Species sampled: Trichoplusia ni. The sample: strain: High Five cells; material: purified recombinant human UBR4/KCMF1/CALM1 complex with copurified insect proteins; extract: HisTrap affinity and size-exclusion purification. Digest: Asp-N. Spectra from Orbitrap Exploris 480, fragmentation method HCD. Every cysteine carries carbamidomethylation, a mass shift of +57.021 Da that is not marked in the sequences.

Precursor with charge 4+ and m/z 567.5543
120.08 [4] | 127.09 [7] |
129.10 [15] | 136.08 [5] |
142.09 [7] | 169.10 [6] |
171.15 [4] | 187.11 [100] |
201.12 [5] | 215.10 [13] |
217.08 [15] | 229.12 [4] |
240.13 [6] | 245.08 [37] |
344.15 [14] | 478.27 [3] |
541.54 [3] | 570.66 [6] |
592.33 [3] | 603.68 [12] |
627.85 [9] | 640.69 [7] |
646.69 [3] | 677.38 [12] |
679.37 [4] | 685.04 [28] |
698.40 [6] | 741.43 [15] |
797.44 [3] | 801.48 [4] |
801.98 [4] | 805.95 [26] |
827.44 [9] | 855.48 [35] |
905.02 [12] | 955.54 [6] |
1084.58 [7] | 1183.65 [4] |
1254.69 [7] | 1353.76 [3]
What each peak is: 120.08 F immonium; 187.11 a2; 201.12 int(EV-CO); 215.10 b2; 217.08 int(DE-CO); 229.12 int(EV); 245.08 int(DE); 344.15 int(VDE); 478.27 y7^2; 570.66 y14^3; 592.33 y9^2; 603.68 y15^3; 627.85 y10^2; 646.69 y16^3; 677.38 y11^2; 685.04 y17^3; 698.40 y5; 741.43 y12^2; 797.44 y13-NH3^2; 805.95 y13^2; 827.44 y6; 855.48 y14^2; 905.02 y15^2; 955.54 y7; 1084.58 y8; 1183.65 y9; 1254.69 y10; 1353.76 y11
Best hit: DVDEVVEKVAVEKEKRTFF
Confidence: high, 99%
Alternative assignments: n/a
Elemental formula: C102H163N25O33
Monoisotopic mass: 2266.1845 Da
Precursor error: +1.6 ppm
Cleavages seen: 13 of 18
Organism: Trichoplusia ni
Order taken from the database: D1-V2, K15-F19